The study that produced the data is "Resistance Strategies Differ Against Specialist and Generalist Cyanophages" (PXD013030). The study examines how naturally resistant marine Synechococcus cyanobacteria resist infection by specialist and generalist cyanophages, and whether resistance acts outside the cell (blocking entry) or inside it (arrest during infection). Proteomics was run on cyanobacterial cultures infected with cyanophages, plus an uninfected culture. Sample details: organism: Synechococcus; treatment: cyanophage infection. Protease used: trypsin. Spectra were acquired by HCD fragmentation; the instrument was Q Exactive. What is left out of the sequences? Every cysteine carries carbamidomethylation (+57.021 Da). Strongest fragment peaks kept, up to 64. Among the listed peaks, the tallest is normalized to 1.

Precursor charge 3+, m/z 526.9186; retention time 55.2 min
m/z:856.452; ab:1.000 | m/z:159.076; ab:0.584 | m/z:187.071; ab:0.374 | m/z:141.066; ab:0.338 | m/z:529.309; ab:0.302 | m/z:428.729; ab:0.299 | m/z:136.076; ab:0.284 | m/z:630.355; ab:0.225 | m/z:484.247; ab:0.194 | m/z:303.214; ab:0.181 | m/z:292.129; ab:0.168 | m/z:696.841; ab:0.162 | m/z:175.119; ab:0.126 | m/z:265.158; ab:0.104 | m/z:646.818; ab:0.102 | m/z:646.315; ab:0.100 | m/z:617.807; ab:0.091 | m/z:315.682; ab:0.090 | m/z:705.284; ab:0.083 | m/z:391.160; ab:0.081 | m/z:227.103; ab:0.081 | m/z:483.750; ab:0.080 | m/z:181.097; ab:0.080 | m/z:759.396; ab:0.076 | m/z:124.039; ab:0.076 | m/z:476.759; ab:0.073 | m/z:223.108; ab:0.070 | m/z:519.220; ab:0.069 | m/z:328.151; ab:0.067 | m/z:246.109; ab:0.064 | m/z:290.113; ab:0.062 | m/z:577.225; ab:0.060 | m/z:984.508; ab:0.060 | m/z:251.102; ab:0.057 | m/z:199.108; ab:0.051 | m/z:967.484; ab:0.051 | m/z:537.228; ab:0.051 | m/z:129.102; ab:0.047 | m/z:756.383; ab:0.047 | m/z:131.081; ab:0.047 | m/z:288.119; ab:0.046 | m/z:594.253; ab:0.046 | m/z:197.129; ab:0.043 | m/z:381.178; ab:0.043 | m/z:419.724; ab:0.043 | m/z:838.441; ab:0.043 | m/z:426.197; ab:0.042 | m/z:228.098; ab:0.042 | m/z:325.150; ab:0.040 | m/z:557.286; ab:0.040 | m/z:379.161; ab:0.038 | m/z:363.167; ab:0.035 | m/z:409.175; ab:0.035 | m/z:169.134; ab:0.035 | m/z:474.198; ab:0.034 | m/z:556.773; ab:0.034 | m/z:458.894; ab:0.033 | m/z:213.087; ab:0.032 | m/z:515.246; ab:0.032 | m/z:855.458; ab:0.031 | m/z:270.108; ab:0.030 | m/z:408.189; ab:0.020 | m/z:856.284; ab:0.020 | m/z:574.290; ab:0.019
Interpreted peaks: 136.076 -> immonium Y | 159.076 -> a2 | 175.119 -> y1 | 181.097 -> int(TP-H2O) | 187.071 -> b2 | 199.108 -> int(TP) | 223.108 -> int(SY-CO) | 227.103 -> int(PE) | 228.098 -> int(TGS-H2O) | 246.109 -> int(TGS) | 251.102 -> int(SY) | 265.158 -> y4^2 | 270.108 -> b3-H2O | 288.119 -> b3 | 292.129 -> int(YQ) | 303.214 -> y2 | 315.682 -> y5^2 | 328.151 -> int(PET) | 379.161 -> int(SYQ) | 419.724 -> y7-H2O^2 | 428.729 -> y7^2 | 483.750 -> y8-H2O^2 | 484.247 -> y8-NH3^2 | 529.309 -> y4 | 574.290 -> y9^2 | 577.225 -> b6-H2O | 617.807 -> y10^2 | 630.355 -> y5 | 646.315 -> y11^2 | 646.818 -> y11^2 M+1 | 696.841 -> y12^2 | 705.284 -> b7-H2O | 759.396 -> y6 | 838.441 -> y7-H2O | 856.452 -> y7 | 967.484 -> y8-NH3 | 984.508 -> y8
Peptide matches:
* GETGSYQPETPEKR | secure, 99%
Chemical formula: C66H103N19O26 | Bonds covered: 11 of 13 | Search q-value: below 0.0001 | Precursor neutral mass: 1577.734 Da